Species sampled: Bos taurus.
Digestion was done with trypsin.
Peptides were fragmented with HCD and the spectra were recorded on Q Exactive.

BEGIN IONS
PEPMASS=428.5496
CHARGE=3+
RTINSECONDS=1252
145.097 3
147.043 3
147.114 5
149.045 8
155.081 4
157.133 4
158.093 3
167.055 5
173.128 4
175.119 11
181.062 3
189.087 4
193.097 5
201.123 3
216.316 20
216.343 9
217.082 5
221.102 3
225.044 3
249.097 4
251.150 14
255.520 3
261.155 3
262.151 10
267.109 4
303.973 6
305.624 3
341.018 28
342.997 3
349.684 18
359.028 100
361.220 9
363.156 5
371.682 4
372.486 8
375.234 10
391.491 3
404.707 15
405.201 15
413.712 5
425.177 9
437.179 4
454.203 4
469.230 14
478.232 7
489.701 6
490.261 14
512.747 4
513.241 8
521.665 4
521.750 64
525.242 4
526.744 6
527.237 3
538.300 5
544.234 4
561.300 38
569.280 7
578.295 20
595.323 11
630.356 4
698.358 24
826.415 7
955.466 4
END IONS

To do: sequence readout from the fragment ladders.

The precursor ion at m/z 428.5496 carries charge 3+, so its neutral mass is 1282.627 Da.

The y series goes from the C-terminus, and its starting value is water plus a proton (19.018):
y1 175.119: +156.101 = R
y2 262.151: +87.032 = S
y3 361.220: +99.069 = V
y4 490.261: +129.041 = E
y5 561.300: +71.039 = A
y6 698.358: +137.058 = H
y7 826.415: +128.057 = Q
y8 955.466: +129.051 = E
From the last y ion up to MH+: 328.17 = residues not identified by this step

That gives <gap 328.17>EQHAEVSR; these steps do not settle the rest.

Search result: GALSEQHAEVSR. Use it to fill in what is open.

The gap of 328.17 is GALS, calculated 328.175.
The peptide's calculated mass is 1282.627 Da.

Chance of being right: 99%
Fragment ions: 158.09 = y1-NH3, 173.13 = int(LS-CO), 175.12 = y1, 189.09 = int(SE-CO), 201.12 = int(LS), 217.08 = int(SE), 262.15 = y2, 349.68 = y6 2+, 361.22 = y3, 404.71 = y7-H2O 2+, 405.20 = y7-NH3 2+, 413.71 = y7 2+, 469.23 = y8-H2O 2+, 478.23 = y8 2+, 490.26 = y4, 512.75 = y9-H2O 2+, 513.24 = y9-NH3 2+, 521.75 = y9 2+, 561.30 = y5, 578.30 = y10 2+, 698.36 = y6, 826.42 = y7, 955.47 = y8